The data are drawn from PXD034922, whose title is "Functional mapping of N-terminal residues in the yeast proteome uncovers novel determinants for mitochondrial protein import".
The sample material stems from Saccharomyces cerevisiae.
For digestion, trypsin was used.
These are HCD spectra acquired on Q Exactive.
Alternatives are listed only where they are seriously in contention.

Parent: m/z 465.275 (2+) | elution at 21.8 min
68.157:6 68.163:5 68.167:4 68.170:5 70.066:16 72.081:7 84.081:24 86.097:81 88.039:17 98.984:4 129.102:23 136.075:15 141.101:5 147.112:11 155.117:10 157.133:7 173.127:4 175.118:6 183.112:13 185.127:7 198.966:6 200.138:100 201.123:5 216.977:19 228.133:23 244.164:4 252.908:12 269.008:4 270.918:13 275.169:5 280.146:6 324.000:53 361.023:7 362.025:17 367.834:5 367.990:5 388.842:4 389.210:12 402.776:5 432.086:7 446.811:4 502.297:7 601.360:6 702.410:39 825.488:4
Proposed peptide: NITVINQK
Estimated confidence: 0.99
Alternative assignments: none close
PTMs: none | Monoisotopic mass: 928.5342 Da | Explained intensity: 56% | Bonds covered: 6 of 7 | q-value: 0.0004 | Protein: U3 small nucleolar RNA-associated protein MPP10 (MPP10, P47083) | Species: Saccharomyces cerevisiae | Neutral mass: 928.535 Da | Residues the ladder does not order: N1-I2
Fragment matches: 72.081 [imm. V], 84.081 [imm. K-NH3], 86.097 [imm. L/I], 129.102 [y1-H2O], 147.112 [y1], 173.127 [internal TV-CO], 183.112 [internal TV-H2O], 200.138 [a2], 201.123 [internal TV], 228.133 [b2], 275.169 [y2], 389.210 [y3], 502.297 [y4], 601.360 [y5], 702.410 [y6]